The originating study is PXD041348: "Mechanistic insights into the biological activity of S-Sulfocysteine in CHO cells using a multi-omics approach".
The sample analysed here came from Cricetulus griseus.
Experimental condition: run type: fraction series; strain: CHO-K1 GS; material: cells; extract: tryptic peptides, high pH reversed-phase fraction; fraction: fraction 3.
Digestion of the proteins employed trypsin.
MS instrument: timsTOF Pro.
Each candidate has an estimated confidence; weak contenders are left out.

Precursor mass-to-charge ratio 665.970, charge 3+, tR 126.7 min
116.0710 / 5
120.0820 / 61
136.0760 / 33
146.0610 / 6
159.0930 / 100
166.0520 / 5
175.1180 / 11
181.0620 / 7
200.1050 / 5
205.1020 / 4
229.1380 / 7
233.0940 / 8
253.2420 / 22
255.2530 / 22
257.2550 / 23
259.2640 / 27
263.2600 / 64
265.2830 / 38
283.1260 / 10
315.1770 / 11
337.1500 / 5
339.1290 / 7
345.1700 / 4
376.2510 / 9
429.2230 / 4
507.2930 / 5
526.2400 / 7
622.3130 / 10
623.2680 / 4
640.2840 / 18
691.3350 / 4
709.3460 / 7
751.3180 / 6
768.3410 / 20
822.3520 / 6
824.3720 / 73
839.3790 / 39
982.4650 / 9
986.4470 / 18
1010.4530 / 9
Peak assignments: y1 175.1180, y4 526.2400, y5 640.2840, y6 768.3410, y7 839.3790, y8 986.4470, b1 376.2510, b2 507.2930, b3 622.3130, b4 709.3460, b5 824.3720, b6 1010.4530, y3-H2O 345.1700, y6-NH3 751.3180, y7-NH3 822.3520, b4-H2O 691.3350, imm. F 120.0820, imm. Y 136.0760, imm. W 159.0930
Shortlist:
#1 [+304.2071]-AMDSDWFAQNYMGR (0.99)
Calculated mass: 1994.8940 Da
Intensity explained: 60%
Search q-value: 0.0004
Observed mass: 1994.888 Da